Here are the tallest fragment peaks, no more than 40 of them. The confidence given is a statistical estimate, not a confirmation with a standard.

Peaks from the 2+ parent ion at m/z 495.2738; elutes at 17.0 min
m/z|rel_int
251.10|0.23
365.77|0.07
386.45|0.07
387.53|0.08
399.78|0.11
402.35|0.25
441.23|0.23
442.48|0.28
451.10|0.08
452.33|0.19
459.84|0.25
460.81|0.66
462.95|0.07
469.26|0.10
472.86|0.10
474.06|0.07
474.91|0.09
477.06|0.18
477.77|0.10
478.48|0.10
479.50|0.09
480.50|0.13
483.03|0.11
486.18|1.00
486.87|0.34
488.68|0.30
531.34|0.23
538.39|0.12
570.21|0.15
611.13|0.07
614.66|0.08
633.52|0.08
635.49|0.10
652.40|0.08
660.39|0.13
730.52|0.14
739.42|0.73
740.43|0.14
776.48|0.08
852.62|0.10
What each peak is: 251.10 (b2), 452.33 (y4), 486.18 (prec-H2O 2+), 538.39 (b5), 635.49 (b6), 652.40 (y6), 739.42 (y7), 740.43 (y7 iso1), 852.62 (y8)
Peptide call: HLSAEPGLR[Label:13C(6)15N(4)] (confidence 0.99)
Modifications: a heavy SILAC label on R9
Backbone bonds with an ion: 5 of 8
Protein match: Lipase maturation factor 2 (Lmf2, Q8C3X8)
Protein's organism: Mus musculus
Neutral mass: 988.533 Da
Stretches of unproven order: A4-E5, G7-R9

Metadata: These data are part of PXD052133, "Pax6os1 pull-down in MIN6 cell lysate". Source organism: Mus musculus. Sample details: strain: MIN6; material: cell lysate; treatment: RNA pull-down; bait: Pax6os1 (heavy) mixed with Slc16a1 3' UTR control (light). Proteolytic enzyme: trypsin. Instrument: Orbitrap Fusion; fragmentation: CID. Fragment masses are of low resolution, good to about 0.5 m/z.